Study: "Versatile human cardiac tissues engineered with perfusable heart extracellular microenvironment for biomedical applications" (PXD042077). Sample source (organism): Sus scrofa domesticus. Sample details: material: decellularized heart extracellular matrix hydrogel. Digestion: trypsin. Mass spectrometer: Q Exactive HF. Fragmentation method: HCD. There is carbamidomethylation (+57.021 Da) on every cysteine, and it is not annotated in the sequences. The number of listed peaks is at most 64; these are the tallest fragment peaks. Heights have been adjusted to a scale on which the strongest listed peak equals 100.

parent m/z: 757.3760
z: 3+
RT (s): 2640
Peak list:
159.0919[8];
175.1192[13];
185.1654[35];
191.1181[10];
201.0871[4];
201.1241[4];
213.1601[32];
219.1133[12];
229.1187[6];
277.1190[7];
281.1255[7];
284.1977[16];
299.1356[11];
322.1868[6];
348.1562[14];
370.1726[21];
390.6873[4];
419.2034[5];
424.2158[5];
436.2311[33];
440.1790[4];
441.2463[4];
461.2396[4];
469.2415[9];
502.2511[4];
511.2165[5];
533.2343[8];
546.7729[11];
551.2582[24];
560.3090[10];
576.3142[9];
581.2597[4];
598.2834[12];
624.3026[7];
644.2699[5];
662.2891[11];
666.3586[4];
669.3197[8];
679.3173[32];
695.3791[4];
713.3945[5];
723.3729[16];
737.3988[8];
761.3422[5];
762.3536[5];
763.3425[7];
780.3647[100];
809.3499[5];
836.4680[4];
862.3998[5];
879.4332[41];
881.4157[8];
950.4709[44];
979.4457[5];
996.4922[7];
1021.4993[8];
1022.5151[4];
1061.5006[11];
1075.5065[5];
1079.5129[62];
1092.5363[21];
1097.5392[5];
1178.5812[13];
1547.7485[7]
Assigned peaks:
780.3647	y6
1079.5129	y9
950.4709	y8
879.4332	y7
185.1654	a2
436.2311	y3
213.1601	b2
679.3173	y5
551.2582	y4
370.1726	PSNA internal
1092.5363	b10
723.3729	b6
284.1977	b3
348.1562	AFE internal
1178.5812	y10
175.1192	y1
598.2834	PSNAVE internal
219.1133	AF internal
662.2891	y5-NH3
1061.5006	y9-H2O
299.1356	PSN internal
191.1181	AF-CO internal
560.3090	b5
469.2415	PSNAV internal
1021.4993	b9
763.3425	y6-NH3
281.1255	PSN-H2O internal
277.1190	FE internal
1547.7485	y14
322.1868	y2
229.1187	VE internal
762.3536	y6-H2O
511.2165	AFEY internal
862.3998	y7-NH3
1075.5065	b10-NH3
419.2034	y3-NH3
440.1790	FEY internal
390.6873	y6++
695.3791	a6
201.0871	EA internal
201.1241	VT internal
Proposed peptides:
  LVAFEYPSNAVEAVTQDNFR, probability 99%
Mods: none
Elemental formula: C102H152N26O33
Calculated mass: 2269.1015 Da
Precursor error: +2.1 ppm
Share of listed intensity explained: 84%
Precursor neutral mass: 2269.106 Da